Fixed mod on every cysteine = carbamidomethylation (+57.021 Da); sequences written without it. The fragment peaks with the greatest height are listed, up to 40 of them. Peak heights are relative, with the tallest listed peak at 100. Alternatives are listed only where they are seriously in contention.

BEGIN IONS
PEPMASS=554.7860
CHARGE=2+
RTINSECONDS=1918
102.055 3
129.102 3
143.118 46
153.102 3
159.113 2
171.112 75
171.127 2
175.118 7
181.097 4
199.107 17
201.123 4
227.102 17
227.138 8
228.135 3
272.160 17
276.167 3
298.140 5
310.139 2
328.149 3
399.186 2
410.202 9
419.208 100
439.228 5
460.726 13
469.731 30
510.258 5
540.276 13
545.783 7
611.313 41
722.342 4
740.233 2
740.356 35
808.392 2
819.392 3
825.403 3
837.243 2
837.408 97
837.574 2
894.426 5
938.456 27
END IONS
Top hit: AVTPEATYTR (confident)
PTMs: none
Formula: C48H77N13O17
Bond coverage: 8 of 9
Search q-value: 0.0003
Order not shown by the fragments: A1-V2
Assignments: 102.055 is E immonium | 143.118 is a2 | 153.102 is b2-H2O | 171.112 is b2 | 175.118 is y1 | 181.097 is internal TP-H2O | 199.107 is internal TP | 201.123 is internal VT | 227.102 is internal PE | 272.160 is b3 | 276.167 is y2 | 298.140 is internal PEA | 310.139 is internal TPE-H2O | 328.149 is internal TPE | 399.186 is internal TPEA | 410.202 is y7-H2O^2 | 419.208 is y7^2 | 439.228 is y3 | 460.726 is y8-H2O^2 | 469.731 is y8^2 | 510.258 is y9-H2O^2 | 540.276 is y4 | 545.783 is p-H2O^2 | 611.313 is y5 | 722.342 is y6-H2O | 740.356 is y6 | 819.392 is y7-H2O | 837.408 is y7 | 938.456 is y8

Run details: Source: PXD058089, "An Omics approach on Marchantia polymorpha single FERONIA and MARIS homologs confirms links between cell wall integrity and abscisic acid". The biological material was derived from Marchantia polymorpha. The sample: run type: fraction series; material: thallus with rhizoids; pooled conditions: Tak-1, Tak-2, Mpfer-1, Mpmri-1; extract: strong cation exchange fractionation; fraction: SCX fraction 5. Digestion protease: trypsin. Acquisition details: instrument Q Exactive Plus, fragmentation HCD.